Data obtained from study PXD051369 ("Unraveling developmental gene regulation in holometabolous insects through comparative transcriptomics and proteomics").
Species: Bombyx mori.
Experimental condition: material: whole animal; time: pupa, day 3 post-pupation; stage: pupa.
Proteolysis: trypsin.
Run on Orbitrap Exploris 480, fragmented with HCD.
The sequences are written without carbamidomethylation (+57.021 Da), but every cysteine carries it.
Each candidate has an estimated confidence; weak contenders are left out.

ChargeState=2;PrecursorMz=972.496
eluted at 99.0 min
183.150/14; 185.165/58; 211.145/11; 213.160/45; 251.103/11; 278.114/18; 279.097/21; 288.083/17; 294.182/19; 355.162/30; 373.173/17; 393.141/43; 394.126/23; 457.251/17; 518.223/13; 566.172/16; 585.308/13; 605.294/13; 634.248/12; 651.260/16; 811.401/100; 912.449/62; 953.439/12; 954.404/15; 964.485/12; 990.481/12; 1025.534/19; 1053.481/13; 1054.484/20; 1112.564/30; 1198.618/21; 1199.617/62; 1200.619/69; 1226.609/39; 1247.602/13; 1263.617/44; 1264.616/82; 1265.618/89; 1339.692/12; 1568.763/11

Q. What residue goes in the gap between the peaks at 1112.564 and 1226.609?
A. Gap 114.045: asparagine (N), residue mass 114.043.

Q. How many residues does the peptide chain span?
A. 16 amino acid residues.

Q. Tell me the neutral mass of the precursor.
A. 1942.977 Da, from (m/z − 1.00728) × 2.

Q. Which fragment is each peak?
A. y2 +FK (294.182), y4 +QY (585.308), y6 +PE (811.401), y7 +T (912.449), y8 +I (1025.534), y9 +S (1112.564), y10 +N (1226.609), y11 +L (1339.692), y13 +ND (1568.763), b2 +IV (213.160), b5 +YND (605.294), a2 (185.165), int(PEQ) (355.162), int(YND) (393.141), int(PEQY) (518.223)

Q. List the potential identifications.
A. IVYNDLNSITPEQYFK (0.99)